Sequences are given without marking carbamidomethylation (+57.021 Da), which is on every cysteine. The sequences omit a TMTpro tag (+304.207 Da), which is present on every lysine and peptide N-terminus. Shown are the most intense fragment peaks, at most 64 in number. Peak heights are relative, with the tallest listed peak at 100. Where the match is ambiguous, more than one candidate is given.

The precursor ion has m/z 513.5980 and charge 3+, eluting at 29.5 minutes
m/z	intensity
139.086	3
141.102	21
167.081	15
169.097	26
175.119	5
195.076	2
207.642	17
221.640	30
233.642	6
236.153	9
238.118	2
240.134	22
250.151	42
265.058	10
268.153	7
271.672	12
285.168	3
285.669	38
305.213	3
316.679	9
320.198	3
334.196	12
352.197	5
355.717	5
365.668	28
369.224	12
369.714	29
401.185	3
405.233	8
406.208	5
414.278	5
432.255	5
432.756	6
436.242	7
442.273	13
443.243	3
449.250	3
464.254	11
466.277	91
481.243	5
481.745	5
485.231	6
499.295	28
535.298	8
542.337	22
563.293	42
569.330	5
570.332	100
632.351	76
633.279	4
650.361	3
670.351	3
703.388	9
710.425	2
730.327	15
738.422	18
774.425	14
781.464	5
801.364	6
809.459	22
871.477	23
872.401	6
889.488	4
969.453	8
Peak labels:
y1: 175.119
y3: 369.224
y4: 466.277
y4^2+: 233.642
y5: 633.279
y6: 730.327
y6^2+: 365.668
y7: 801.364
y7^2+: 401.185
y8: 872.401
y9: 969.453
y9^2+: 485.231
b1: 442.273
b1^2+: 221.640
b2: 499.295
b2^2+: 250.151
b3: 570.332
b3^2+: 285.669
b4^2+: 334.196
b5: 738.422
b5^2+: 369.714
b6: 809.459
b6^2+: 405.233
y3-NH3: 352.197
y4-NH3: 449.250
y5-H3PO4: 535.298
y5-H3PO4^2+: 268.153
y6-H3PO4: 632.351
y6-H3PO4^2+: 316.679
y7-H3PO4: 703.388
y8-H3PO4: 774.425
y9-H3PO4: 871.477
y9-H3PO4^2+: 436.242
a1: 414.278
a3: 542.337
a5: 710.425
a6: 781.464
int AP-CO: 141.102
int AP: 169.097
int APA: 240.134
int PS(+79.97): 265.058
cleaved tag: 305.213
Sequence: HGAPAAPS(+79.97)PPPR
Posterior probability: 99%
Theoretical neutral mass: 1537.7727 Da
Share of listed intensity explained: 83%
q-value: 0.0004
Protein: TBC1 domain family member 10B (TBC1D10B, Q4KMP7)
Location: 15-26
Neutral mass: 1537.772 Da
Residues whose order the peaks leave open: none

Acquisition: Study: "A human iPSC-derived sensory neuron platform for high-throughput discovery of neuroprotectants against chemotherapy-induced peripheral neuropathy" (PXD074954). The sample was sourced from Homo sapiens. The peptides result from digestion with trypsin. Instrument and fragmentation method: Orbitrap Ascend, HCD.